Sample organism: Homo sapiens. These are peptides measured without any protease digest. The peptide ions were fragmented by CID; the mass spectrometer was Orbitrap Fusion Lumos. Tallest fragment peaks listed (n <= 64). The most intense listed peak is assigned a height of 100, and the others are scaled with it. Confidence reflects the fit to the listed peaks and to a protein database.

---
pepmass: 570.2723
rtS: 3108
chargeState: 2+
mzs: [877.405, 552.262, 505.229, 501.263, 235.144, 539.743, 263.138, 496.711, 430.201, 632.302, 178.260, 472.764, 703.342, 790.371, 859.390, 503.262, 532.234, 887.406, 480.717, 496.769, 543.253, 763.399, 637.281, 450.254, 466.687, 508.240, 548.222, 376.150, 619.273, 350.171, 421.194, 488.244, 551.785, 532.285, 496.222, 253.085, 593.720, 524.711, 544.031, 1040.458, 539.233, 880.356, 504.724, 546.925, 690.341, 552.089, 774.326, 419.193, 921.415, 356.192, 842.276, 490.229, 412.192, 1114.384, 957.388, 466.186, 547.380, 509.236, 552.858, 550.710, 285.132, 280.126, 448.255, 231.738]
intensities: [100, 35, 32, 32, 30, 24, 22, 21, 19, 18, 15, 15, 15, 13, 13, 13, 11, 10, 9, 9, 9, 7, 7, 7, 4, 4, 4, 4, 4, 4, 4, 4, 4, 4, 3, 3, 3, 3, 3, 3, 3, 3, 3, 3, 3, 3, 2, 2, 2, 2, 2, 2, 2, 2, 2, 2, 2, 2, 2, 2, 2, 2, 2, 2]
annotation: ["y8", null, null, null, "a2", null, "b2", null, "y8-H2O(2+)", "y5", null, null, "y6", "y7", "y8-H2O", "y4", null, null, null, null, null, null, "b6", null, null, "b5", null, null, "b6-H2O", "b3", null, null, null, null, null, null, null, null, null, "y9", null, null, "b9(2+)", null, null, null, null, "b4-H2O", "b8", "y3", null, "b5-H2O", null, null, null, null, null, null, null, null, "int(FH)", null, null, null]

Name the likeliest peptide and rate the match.
VYSSAEFHSL (confidence 99%)

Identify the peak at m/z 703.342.
The m/z 703.342 peak is y6, meaning the last 6 residues (AEFHSL), charge 1+.

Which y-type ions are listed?
y3, y4, y5, y6, y7, y8 and y9.

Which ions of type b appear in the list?
b2, b3, b5, b6, b8 and b9.